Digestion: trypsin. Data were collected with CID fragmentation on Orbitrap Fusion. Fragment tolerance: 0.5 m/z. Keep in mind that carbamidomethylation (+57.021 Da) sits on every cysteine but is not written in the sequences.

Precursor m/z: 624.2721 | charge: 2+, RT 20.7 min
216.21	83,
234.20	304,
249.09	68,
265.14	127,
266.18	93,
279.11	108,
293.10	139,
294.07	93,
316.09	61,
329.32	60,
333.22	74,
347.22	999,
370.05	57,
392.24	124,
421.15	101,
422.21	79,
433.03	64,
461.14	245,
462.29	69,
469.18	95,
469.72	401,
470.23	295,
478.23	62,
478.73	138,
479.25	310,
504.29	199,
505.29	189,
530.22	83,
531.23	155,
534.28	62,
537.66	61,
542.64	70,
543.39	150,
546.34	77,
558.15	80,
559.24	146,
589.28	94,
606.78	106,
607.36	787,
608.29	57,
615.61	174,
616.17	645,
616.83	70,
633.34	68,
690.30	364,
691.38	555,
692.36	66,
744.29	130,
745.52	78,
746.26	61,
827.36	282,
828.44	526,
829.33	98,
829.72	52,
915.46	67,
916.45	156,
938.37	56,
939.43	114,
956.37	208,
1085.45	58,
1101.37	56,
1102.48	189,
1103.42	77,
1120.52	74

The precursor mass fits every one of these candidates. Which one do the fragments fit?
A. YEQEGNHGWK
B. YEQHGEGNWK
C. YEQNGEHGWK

Option B.

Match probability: 99%
Peak annotations: 690.30 = y6 | 827.36 = y7 | 504.29 = y4 | 293.10 = b2 | 744.29 = b6 | 265.14 = a2 | 421.15 = b3 | 469.18 = y8-H2O^2+ | 530.22 = a4 | 558.15 = b4 | 333.22 = y2 | 633.34 = y5 | 915.46 = b8 | 478.23 = y8^2+ | 316.09 = y2-NH3 | 1101.37 = b9 | 938.37 = y8-NH3